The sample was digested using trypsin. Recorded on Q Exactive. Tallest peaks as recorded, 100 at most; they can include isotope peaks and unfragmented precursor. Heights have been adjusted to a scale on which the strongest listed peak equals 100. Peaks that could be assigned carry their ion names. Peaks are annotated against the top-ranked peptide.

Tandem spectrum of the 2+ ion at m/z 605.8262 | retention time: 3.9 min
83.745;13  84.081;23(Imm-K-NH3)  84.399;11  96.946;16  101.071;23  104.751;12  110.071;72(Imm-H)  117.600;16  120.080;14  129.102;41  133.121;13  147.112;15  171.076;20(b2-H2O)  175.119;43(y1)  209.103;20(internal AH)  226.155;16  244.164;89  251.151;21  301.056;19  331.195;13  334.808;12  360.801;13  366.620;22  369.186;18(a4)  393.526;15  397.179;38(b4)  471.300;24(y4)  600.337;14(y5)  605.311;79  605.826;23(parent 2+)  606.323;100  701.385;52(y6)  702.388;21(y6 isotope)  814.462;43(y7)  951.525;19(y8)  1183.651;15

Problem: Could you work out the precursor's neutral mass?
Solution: That works out to 1209.638 Da: (m/z − 1.00728) × 2.

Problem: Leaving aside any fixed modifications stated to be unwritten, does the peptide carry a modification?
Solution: No, none.

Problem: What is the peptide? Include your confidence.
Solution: STAHLTEPAKR
Conf.: 99%
Lower-ranked matches: none in contention

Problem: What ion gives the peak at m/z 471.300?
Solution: That peak, m/z 471.300, is y4: the last 4 residues (PAKR), charge 1+.

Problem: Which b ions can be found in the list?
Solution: b4.

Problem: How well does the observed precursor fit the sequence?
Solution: The mass error is -7.2 ppm, as the calculated m/z is 605.8306.